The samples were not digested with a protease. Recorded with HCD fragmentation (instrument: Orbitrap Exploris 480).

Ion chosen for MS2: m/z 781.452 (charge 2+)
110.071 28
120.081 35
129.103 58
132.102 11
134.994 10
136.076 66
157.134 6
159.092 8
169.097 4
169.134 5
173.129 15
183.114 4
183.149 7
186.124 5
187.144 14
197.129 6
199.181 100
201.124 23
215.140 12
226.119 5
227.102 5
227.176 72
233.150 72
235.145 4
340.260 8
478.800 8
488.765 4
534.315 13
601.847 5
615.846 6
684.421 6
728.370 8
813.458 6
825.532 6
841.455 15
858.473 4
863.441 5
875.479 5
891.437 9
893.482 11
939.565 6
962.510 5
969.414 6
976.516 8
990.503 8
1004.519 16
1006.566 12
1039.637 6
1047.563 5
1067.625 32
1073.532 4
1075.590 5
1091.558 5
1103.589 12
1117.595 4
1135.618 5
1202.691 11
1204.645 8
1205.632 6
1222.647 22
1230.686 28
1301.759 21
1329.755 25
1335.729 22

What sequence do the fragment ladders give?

Neutral precursor mass: 1560.889 Da, from m/z 781.452 at charge 2+.

y fragments, read from the C-terminus, starting with one water and one proton (19.018):
y1 132.102: +113.084 = L/I
y2 233.150: +101.048 = T
y? 893.482: +660.332 = a stretch that the mass alone does not identify
y? 1006.566: +113.084 = L/I
y? 1135.618: +129.052 = E
y? 1222.647: +87.029 = S
y? 1335.729: +113.082 = L/I
The whole peptide (MH+) lies 226.17 above the last y ion, matching a mass that would fit L/I + L/I

Stepping through the b ions from the N-terminus, beginning from a proton (1.007):
b2 227.176: +226.169 = a mass that would fit L/I + L/I
b3 340.260: +113.084 = L/I
b? 939.565: +599.305 = a stretch that the mass alone does not identify
b? 1067.625: +128.060 = Q
b? 1230.686: +163.061 = Y
b? 1329.755: +99.069 = V
Gap from the last b ion to MH+ - H2O: 214.13 = possibly L/I + T (order not shown)

Given the precursor mass, the b ion at 939.565 and the y ion at 893.482 break bonds that are 270.14 apart: possibly N + R (order not shown)

Putting the steps together: [226.169]LSEL[270.14]QYVTL. This is not a full sequence. L stands for leucine or isoleucine, which have the same mass.

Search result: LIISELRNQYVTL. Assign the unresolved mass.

LI accounts for the 226.169 gap (calc. 226.168).
RN accounts for the 270.14 gap (calc. 270.144).
The peptide's calculated mass is 1560.888 Da.

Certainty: confident
Assigned peaks: 132.102 = y1, 136.076 = imm(Y), 173.129 = int. IS-28, 183.114 = int. IS-18, 199.181 = a2, 201.124 = int. IS, 215.140 = y2-18, 227.176 = b2, 233.150 = y2, 340.260 = b3, 534.315 = b9^2, 615.846 = b10^2, 875.479 = y7-18, 893.482 = y7, 939.565 = b8, 1006.566 = y8, 1067.625 = b9, 1117.595 = y9-18, 1135.618 = y9, 1202.691 = a10, 1204.645 = y10-18, 1222.647 = y10, 1230.686 = b10, 1301.759 = a11, 1329.755 = b11, 1335.729 = y11